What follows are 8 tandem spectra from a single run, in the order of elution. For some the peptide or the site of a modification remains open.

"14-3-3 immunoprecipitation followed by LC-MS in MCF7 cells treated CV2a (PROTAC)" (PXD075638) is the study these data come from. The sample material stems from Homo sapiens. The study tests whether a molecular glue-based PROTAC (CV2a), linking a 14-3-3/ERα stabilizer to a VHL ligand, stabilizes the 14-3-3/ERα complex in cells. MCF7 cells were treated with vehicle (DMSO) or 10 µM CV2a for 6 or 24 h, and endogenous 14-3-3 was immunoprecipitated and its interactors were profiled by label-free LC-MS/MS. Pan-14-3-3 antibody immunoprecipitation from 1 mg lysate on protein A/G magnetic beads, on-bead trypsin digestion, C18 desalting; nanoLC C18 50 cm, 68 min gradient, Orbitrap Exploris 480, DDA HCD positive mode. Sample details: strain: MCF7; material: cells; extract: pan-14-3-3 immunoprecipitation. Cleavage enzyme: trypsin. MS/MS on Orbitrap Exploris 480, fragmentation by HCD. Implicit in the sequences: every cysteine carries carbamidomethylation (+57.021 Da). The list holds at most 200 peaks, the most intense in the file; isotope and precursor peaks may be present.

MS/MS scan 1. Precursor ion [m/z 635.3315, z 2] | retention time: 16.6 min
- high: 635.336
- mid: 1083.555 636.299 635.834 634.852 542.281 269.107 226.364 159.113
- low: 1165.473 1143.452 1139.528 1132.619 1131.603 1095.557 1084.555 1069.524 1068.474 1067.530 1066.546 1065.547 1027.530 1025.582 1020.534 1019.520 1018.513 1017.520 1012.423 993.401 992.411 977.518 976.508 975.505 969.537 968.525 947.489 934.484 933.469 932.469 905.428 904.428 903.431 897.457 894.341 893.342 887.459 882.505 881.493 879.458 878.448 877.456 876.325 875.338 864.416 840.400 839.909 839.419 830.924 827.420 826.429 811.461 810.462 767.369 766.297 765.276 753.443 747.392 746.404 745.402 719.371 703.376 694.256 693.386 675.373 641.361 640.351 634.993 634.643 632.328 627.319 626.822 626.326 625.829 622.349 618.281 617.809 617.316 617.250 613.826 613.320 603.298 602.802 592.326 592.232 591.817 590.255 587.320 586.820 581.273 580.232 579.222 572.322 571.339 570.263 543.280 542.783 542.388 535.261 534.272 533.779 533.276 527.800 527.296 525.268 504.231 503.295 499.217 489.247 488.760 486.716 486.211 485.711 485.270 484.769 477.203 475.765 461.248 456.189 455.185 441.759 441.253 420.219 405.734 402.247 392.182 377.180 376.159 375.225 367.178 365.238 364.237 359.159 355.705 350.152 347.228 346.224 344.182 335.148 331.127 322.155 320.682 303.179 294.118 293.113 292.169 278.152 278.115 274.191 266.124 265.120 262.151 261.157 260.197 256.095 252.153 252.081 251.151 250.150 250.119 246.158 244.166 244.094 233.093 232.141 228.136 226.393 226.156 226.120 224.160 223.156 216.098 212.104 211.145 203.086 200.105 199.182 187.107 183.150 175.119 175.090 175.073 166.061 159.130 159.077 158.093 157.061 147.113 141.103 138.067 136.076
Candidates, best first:
  SVN(deam)SAGLHTVQR, 0.99
Theoretical neutral mass: 1268.6473 Da
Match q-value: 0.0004
Protein's organism: Homo sapiens
Order taken from the database: none
What each peak is:
y1-NH3: 158.093
a2: 159.113
y1: 175.119
b2: 187.107
int SAG: 216.098
y2: 303.179
int N(deam)SAG: 331.127
y3: 402.247
y7++: 405.734
y8++: 441.253
y9-H2O++: 475.765
y9++: 484.769
y9++ isotope: 485.270
b6-H2O: 499.217
y4: 503.295
y10-H2O++: 533.276
y10-H2O++ isotope: 533.779
y10++: 542.281
y10++ isotope: 542.783
y10++ 2nd isotope: 543.280
y11++: 591.817
y5-H2O: 622.349
parent-H2O++: 626.326
parent-H2O++ isotope: 626.822
parent-H2O++ 2nd isotope: 627.319
parent++: 635.336
parent++ isotope: 635.834
y5: 640.351
y5 isotope: 641.361
y6: 753.443
b8: 767.369
y7: 810.462
y7 isotope: 811.461
y8: 881.493
y9: 968.525
y9 isotope: 969.537
y10-H2O: 1065.547
y10-NH3: 1066.546
y10: 1083.555
y10 isotope: 1084.555
b11: 1095.557

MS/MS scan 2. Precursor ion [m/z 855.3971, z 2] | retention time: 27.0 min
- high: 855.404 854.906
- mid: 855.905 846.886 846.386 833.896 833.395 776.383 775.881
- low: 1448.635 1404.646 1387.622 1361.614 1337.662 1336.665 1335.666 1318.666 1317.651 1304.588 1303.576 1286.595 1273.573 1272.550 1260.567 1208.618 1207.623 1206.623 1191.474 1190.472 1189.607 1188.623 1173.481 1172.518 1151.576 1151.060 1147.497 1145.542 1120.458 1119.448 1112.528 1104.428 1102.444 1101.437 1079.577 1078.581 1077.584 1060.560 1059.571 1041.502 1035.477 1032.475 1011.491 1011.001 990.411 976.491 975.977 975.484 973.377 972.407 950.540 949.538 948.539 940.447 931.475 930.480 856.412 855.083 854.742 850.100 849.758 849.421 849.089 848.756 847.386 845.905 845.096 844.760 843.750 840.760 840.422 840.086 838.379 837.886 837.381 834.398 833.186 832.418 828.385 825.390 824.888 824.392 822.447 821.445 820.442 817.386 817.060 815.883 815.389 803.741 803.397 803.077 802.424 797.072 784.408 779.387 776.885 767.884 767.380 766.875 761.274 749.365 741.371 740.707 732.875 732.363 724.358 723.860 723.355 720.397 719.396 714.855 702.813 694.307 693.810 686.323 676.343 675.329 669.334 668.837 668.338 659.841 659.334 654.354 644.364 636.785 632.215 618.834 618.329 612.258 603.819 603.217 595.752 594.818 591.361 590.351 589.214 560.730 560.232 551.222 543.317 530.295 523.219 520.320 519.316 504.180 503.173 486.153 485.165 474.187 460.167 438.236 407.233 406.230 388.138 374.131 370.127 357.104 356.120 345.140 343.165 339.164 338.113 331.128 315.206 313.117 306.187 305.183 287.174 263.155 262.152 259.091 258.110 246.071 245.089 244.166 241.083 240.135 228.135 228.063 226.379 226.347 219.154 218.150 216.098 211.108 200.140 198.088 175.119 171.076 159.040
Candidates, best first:
  LNQ(-nh3)VCATHQHFESR, 0.70
What each peak is:
y1: 175.119
a2: 200.140
b2-NH3: 211.108
b2: 228.135
y2: 262.152
y2 isotope: 263.155
b3: 339.164
b4: 438.236
y10++: 636.785
y5: 675.329
y11++: 686.323
y6: 803.397
parent-H2O++: 846.386
parent-H2O++ isotope: 846.886
parent-H2O++ 2nd isotope: 847.386
y7: 940.447
b9: 1035.477
y8: 1041.502
y9: 1112.528
b10: 1172.518
y10: 1272.550
b12: 1448.635

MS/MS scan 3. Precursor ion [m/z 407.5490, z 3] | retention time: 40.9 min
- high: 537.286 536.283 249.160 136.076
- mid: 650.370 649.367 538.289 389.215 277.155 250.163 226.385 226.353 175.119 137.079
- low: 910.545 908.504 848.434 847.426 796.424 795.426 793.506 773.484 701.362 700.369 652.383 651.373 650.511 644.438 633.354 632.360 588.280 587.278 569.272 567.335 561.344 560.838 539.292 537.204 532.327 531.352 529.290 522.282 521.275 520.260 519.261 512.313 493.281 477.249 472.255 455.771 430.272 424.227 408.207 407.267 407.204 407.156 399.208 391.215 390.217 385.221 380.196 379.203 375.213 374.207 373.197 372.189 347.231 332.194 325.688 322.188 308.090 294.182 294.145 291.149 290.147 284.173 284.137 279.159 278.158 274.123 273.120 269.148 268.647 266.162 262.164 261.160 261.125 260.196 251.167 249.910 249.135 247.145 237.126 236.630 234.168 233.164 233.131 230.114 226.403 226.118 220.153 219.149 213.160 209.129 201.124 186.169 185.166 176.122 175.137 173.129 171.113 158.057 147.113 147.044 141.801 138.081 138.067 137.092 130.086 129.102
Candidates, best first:
  PYLFLDSTHK, 0.90
Theoretical neutral mass: 1219.6237 Da
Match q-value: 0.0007
Protein's organism: Homo sapiens
Order taken from the database: P1-Y2
What each peak is:
y1-H2O: 129.102
y1-NH3: 130.086
immonium Y: 136.076
immonium Y isotope: 137.079
immonium Y 2nd isotope: 138.081
y1: 147.113
a2: 233.131
y4++: 236.630
b2: 261.125
y2-H2O: 266.162
y2: 284.173
y5++: 294.145
b3: 374.207
b3 isotope: 375.213
y3: 385.221
y7++: 424.227
y4: 472.255
a4: 493.281
b4: 521.275
b4 isotope: 522.282
y5-H2O: 569.272
y5: 587.278
y5 isotope: 588.280
y6: 700.369
y7: 847.426
y7 isotope: 848.434

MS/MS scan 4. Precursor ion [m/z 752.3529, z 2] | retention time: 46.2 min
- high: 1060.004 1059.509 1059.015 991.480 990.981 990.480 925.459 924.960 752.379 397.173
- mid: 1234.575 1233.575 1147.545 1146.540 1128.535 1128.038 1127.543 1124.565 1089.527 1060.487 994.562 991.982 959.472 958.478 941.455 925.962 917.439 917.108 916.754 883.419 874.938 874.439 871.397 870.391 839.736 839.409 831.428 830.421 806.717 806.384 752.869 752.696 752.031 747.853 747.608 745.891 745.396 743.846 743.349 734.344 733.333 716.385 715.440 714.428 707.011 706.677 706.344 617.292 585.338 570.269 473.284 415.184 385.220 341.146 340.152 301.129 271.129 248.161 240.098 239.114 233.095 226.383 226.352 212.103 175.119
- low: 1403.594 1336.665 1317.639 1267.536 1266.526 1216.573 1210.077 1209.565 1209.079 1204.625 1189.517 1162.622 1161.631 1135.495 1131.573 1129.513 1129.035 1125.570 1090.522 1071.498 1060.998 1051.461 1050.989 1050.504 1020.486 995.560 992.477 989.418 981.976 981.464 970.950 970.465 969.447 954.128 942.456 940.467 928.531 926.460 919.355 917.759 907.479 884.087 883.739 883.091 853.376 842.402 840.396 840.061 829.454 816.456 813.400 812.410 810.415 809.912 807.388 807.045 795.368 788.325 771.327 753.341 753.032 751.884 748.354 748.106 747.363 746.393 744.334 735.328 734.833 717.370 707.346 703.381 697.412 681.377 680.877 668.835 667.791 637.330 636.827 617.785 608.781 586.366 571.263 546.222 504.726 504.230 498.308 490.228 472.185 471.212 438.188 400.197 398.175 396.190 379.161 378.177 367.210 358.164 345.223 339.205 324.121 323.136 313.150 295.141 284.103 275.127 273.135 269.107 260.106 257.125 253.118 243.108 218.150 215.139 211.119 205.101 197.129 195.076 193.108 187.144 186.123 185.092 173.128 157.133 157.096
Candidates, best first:
  (fo)-LESGMQNMSIHTK, 0.90
Theoretical neutral mass: 1502.6857 Da
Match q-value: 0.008
Protein's organism: Homo sapiens
Order taken from the database: L1-E2, T12-K13
What each peak is:
y2: 248.161
b2-H2O: 253.118
b2: 271.129
b3-H2O: 340.152
b3: 358.164
y3-H2O: 367.210
y3: 385.220
b4-H2O: 397.173
b4-H2O isotope: 398.175
b4: 415.184
y4: 498.308
b5: 546.222
y5: 585.338
y11-NH3++: 608.781
y11++: 617.292
y6: 716.385
parent-H2O++: 743.349
parent-H2O++ isotope: 743.846
b7: 788.325
y7-H2O: 812.410
y7-NH3: 813.400
y7: 830.421
y7 isotope: 831.428
y8-H2O: 940.467
y8-NH3: 941.455
y8-NH3 isotope: 942.456
y8: 958.478
y9: 1089.527
y9 isotope: 1090.522
y10-NH3: 1129.513
y10: 1146.540
y10 isotope: 1147.545
y11: 1233.575
y11 isotope: 1234.575

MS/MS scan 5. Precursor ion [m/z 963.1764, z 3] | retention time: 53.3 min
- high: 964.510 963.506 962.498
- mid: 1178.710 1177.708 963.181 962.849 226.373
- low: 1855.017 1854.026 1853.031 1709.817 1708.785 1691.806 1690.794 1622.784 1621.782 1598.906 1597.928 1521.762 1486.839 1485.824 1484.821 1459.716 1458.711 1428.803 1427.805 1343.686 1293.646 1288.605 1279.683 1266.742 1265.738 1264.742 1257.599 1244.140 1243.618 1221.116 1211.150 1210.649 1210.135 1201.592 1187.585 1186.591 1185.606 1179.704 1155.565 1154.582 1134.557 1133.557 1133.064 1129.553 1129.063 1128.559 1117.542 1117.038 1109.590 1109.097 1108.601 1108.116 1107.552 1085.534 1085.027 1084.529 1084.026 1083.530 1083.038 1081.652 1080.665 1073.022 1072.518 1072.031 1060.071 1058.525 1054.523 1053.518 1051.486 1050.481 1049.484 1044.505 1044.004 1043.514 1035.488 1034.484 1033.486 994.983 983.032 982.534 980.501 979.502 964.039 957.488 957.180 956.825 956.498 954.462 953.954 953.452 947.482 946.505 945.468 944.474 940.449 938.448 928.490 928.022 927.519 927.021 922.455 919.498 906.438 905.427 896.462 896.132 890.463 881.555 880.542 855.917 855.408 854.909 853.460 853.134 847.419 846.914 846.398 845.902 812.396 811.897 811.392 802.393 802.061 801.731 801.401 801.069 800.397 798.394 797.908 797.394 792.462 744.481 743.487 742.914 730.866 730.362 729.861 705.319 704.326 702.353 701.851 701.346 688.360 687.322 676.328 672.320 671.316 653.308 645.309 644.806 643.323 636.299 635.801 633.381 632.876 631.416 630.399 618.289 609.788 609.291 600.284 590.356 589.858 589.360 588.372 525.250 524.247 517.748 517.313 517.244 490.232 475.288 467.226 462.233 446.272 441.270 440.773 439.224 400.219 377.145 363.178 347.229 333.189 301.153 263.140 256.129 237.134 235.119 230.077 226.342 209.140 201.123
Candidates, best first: not identified

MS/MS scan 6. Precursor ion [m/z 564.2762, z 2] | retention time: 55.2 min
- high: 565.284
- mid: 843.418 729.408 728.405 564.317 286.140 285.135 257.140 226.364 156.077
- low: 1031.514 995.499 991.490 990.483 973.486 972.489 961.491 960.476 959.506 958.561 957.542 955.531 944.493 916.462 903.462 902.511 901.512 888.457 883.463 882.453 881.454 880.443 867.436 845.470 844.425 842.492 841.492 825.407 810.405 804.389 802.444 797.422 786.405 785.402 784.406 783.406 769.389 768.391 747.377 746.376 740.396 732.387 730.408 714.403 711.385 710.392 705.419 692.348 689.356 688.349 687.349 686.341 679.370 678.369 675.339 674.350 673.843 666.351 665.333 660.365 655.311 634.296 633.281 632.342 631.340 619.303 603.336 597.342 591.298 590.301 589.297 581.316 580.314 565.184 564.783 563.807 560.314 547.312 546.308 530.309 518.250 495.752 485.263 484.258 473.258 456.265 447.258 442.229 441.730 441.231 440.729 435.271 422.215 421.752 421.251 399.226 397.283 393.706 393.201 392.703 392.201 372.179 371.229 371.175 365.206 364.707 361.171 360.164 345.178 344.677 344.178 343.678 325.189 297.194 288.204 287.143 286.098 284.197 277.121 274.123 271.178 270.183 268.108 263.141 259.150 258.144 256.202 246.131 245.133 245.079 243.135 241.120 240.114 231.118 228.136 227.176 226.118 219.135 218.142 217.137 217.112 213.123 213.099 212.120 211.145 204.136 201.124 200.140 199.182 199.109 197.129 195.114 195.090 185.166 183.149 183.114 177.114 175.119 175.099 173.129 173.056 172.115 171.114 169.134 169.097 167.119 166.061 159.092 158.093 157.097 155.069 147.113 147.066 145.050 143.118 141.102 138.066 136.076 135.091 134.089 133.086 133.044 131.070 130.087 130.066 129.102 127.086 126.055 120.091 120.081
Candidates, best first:
  HFPICIFGH, 0.99
Theoretical neutral mass: 1126.5382 Da
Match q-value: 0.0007
Protein's organism: Homo sapiens
Order taken from the database: none
What each peak is:
immonium F: 120.081
immonium C(cam): 133.044
y1-H2O: 138.066
y1: 156.077
y2-H2O: 195.090
y2: 213.099
a2: 257.140
a2 isotope: 258.144
a2 2nd isotope: 259.150
b2: 285.135
y3: 360.164
y3 isotope: 361.171
int PIC: 371.175
int PIC isotope: 372.179
y7++: 422.215
y4: 473.258
int PICI: 484.258
int PICI isotope: 485.263
y8++: 495.752
int FPIC: 518.250
y5: 633.281
b5: 655.311
int PICIFG: 688.349
int PICIFG isotope: 689.356
a6: 740.396
y6: 746.376
y6 isotope: 747.377
b6: 768.391
b6 isotope: 769.389
y7: 843.418
y7 isotope: 844.425
b8: 972.489
b8 isotope: 973.486
y8: 990.483
y8 isotope: 991.490

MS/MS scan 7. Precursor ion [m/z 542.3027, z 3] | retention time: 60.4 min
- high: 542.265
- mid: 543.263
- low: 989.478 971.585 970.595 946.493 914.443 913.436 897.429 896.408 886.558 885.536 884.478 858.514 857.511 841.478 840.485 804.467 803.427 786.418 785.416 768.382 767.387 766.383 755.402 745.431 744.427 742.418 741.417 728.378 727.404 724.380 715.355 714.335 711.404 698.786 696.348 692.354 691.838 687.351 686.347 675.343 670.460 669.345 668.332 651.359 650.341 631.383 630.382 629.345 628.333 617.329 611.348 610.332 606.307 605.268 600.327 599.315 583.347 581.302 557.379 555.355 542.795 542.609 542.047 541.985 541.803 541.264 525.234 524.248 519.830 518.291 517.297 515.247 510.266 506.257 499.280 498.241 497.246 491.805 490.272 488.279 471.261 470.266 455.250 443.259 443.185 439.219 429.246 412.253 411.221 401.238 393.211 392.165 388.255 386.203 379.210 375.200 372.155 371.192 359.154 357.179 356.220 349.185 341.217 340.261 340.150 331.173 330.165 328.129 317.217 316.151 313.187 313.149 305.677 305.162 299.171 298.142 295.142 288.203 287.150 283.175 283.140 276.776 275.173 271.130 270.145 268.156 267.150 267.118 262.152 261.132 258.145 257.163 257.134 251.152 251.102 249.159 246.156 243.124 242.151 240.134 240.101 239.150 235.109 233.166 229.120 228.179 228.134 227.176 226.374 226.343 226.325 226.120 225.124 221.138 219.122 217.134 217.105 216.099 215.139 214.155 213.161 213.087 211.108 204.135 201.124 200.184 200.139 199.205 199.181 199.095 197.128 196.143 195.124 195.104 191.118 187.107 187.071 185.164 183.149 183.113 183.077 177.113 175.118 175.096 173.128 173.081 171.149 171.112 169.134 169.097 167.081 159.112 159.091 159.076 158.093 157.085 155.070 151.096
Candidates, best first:
  KQELELVVS(-h2o)ELEAR, 0.75
  KQELELVVSE(-h2o)LEAR, 0.10
The fragments leave the site open.
Protein's organism: Homo sapiens
What each peak is (best match):
y1-NH3: 158.093
y1: 175.118
b2-H2O: 239.150
b2-NH3: 240.134
y2: 246.156
b2: 257.163
y3: 375.200
b3: 386.203
y7++: 393.211
y4-H2O: 470.266
y4-NH3: 471.261
y4: 488.279
b4: 499.280
y5-H2O: 599.315
y11-H2O++: 611.348
y5: 617.329
b5: 628.333
y6-H2O: 668.332
y6: 686.347
y6 isotope: 687.351
b6-NH3: 724.380
b6: 741.417
b6 isotope: 742.418
y7: 785.416
y7 isotope: 786.418
b7: 840.485
y8: 884.478

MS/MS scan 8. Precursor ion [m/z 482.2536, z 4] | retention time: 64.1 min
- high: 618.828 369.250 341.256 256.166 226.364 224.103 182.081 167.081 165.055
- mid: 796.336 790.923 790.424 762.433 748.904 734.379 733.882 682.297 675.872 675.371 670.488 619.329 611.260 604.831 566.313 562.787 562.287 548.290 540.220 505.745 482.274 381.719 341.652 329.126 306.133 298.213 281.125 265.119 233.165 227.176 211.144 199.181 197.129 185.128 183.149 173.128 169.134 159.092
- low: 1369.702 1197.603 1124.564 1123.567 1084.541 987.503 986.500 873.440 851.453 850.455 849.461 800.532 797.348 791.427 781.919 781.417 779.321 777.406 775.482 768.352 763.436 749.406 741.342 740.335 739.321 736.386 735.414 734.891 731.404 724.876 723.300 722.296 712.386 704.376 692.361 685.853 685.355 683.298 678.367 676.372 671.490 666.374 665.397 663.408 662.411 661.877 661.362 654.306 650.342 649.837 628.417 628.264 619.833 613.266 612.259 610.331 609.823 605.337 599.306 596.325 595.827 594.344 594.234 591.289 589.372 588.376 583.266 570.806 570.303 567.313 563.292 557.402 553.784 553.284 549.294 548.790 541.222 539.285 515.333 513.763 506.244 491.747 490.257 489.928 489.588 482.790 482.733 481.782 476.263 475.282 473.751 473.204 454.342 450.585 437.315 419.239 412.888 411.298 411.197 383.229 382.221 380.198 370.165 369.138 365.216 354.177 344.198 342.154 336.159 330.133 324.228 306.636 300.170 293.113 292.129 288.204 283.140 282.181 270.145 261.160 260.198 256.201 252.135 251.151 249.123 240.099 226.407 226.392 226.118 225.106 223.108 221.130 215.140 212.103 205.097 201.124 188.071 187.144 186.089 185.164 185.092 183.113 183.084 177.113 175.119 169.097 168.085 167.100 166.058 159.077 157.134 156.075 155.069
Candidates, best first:
  LPATLTDHHHLLFTFY, 0.99
Theoretical neutral mass: 1924.9836 Da
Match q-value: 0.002
Protein's organism: Homo sapiens
Order taken from the database: L1-P2, L5-D7, T14-F15
What each peak is:
y1: 182.081
y1 isotope: 183.084
a2: 183.149
b2: 211.144
b3: 282.181
b4-H2O: 365.216
b4: 383.229
b11+++: 412.888
b12+++: 450.585
y8++: 539.285
b10-H2O++: 553.284
b10-H2O++ isotope: 553.784
b10++: 562.287
b10++ isotope: 562.787
b10++ 2nd isotope: 563.292
b11-H2O++: 609.823
b11-H2O++ isotope: 610.331
b11++: 618.828
b11++ isotope: 619.329
b11++ 2nd isotope: 619.833
b12++: 675.371
b12++ isotope: 675.872
b12++ 2nd isotope: 676.372
b7: 712.386
b13++: 748.904
b13++ isotope: 749.406
b14-H2O++: 790.424
b14-H2O++ isotope: 790.923
b14-H2O++ 2nd isotope: 791.427
b9: 986.500
b9 isotope: 987.503
b10: 1123.567
b10 isotope: 1124.564